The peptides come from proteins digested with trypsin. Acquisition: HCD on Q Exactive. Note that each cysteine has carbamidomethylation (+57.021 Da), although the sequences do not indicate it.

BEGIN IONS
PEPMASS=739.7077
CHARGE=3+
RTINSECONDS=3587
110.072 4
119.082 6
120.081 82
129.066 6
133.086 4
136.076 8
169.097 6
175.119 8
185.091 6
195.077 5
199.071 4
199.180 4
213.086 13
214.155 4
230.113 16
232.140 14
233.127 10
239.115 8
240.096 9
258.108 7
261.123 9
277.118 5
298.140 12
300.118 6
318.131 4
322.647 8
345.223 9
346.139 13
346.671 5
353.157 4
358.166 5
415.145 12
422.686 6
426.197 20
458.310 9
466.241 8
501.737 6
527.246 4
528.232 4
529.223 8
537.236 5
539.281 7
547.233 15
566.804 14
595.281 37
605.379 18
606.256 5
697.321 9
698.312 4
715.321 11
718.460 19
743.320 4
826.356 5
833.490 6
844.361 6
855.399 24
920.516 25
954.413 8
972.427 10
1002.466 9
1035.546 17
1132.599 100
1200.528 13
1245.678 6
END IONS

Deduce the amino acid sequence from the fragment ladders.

Precursor m/z 739.7077 at 3+ works out to 2216.101 Da neutral mass.

y series from the C-terminal end, starting value H2O + H+ (19.018):
y1 175.119: +156.101 = R
y2 232.140: +57.021 = G
y3 345.223: +113.083 = L/I
y4 458.310: +113.087 = L/I
y5 605.379: +147.069 = F
y6 718.460: +113.081 = L/I
y7 833.490: +115.030 = D
y8 920.516: +87.026 = S
y9 1035.546: +115.030 = D
y10 1132.599: +97.053 = P
y11 1245.678: +113.079 = L/I
From: last y ion; to: whole peptide (MH+); difference: 971.43 = an unresolved gap

Starting from a proton (1.007), the b series reads from the N-terminus:
b2 230.113: +229.106 = a gap that could be Q + T
b? 547.233: +317.120 = a gap that could be M + W
b? 715.321: +168.088 = a gap that could be A + P
b? 844.361: +129.040 = E
b? 972.427: +128.066 = Q

Putting the steps together: <gap 229.106><gap 317.120><gap 168.088>EQLPDSDLFLLGR. This is not a full sequence. Each L may be isoleucine.

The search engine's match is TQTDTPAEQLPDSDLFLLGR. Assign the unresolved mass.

- TQ: calculated 229.106, observed 229.106
- TDT: calculated 317.122, observed 317.120
- PA: calculated 168.090, observed 168.088
Peptide mass: 2216.096 Da (calculated).

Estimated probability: 0.99
Explained peaks:
175.119,y1
232.140,y2
345.223,y3
458.310,y4
605.379,y5
718.460,y6
833.490,y7
920.516,y8
1035.546,y9
1132.599,y10
566.804,y10²⁺
1245.678,y11
230.113,b2
547.233,b5
715.321,b7
844.361,b8
972.427,b9
213.086,b2-NH3
529.223,b5-H2O
697.321,b7-H2O
698.312,b7-NH3
826.356,b8-H2O
954.413,b9-H2O
169.097,internal PA
240.096,internal EQ-H2O
258.108,internal EQ
298.140,internal PAE
300.118,internal PDS
318.131,internal TDT
415.145,internal PDSD
426.197,internal PAEQ
528.232,internal PDSDL
539.281,internal PAEQL
120.081,imm F